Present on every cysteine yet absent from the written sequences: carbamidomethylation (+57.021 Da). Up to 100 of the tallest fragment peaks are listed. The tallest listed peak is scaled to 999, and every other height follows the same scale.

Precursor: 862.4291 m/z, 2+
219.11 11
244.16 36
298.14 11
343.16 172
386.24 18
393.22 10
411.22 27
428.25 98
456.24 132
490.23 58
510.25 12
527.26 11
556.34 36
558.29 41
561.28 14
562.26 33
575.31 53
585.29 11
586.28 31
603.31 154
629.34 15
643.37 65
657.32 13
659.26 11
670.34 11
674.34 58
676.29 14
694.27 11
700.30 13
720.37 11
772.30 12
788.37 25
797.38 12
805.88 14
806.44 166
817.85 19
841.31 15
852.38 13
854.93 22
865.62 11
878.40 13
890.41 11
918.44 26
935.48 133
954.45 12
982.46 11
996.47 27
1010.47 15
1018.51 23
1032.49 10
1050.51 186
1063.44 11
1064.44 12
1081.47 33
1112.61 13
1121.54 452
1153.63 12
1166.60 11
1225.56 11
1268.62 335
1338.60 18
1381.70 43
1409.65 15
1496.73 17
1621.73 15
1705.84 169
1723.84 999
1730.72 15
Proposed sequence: LNDIFADEYSGIAAPK (99%)
Monoisotopic mass: 1722.8465 Da; Precursor error: -1.6 ppm; Intensity explained: 81%; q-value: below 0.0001; Species: Periconia digitata; Measured neutral mass: 1722.844 Da
Ions assigned: 244.16 y2, 343.16 b3, 386.24 y4, 428.25 a4, 456.24 b4, 490.23 int(NDIF), 556.34 y6, 561.28 y11^2, 585.29 b5-H2O, 586.28 b5-NH3, 603.31 b5, 643.37 y7, 657.32 b6-NH3, 674.34 b6, 797.38 y15-NH3^2, 805.88 y15^2, 806.44 y8, 918.44 y9-NH3, 935.48 y9, 1032.49 y10-H2O, 1050.51 y10, 1064.44 b9-NH3, 1081.47 b9, 1121.54 y11, 1225.56 b11, 1268.62 y12, 1338.60 b12, 1381.70 y13, 1409.65 b13, 1496.73 y14, 1723.84 p

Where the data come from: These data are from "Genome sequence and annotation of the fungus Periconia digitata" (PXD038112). The sample was prepared from Periconia digitata. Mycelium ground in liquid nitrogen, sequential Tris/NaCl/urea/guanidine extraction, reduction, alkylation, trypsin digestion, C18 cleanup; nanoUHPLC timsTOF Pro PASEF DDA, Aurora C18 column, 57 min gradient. Protein digestion was performed with trypsin. The mass spectrometer was timsTOF Pro.